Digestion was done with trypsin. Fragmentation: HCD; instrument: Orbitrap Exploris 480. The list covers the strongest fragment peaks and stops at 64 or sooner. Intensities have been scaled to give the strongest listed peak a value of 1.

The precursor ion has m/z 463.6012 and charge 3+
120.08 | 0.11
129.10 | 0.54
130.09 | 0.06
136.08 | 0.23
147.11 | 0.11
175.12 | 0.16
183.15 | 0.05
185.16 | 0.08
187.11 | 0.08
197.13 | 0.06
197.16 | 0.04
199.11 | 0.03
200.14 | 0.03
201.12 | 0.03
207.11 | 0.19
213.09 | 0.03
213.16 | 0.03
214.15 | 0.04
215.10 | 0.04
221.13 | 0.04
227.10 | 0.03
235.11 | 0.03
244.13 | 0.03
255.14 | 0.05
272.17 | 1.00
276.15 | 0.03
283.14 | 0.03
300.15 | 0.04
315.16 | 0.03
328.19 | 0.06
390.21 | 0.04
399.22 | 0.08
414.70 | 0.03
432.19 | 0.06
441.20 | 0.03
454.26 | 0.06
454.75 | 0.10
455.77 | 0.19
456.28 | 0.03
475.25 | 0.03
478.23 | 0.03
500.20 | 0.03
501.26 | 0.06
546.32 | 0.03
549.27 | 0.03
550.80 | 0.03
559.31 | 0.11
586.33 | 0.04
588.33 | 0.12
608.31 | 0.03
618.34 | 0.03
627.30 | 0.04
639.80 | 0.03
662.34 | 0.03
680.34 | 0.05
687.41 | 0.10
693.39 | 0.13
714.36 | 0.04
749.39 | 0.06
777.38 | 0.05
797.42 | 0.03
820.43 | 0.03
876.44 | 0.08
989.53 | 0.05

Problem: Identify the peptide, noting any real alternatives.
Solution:
  KLVDIAYAKDPR - 0.99

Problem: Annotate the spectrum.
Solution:
  272.17 y2
  136.08 immonium Y
  175.12 y1
  559.31 b10^2
  399.22 internal VDIA
  328.19 internal LVD
  749.39 y6
  255.14 y2-NH3
  586.33 y5
  300.15 internal DIA
  820.43 y7
  456.28 b4
  478.23 internal YAKD
  315.16 internal AKD
  550.80 b10-NH3^2

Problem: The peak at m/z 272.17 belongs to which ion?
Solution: m/z 272.17 is identified as y2, representing the last 2 residues (PR), charge 1+.

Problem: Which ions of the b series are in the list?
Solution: b4 and b10.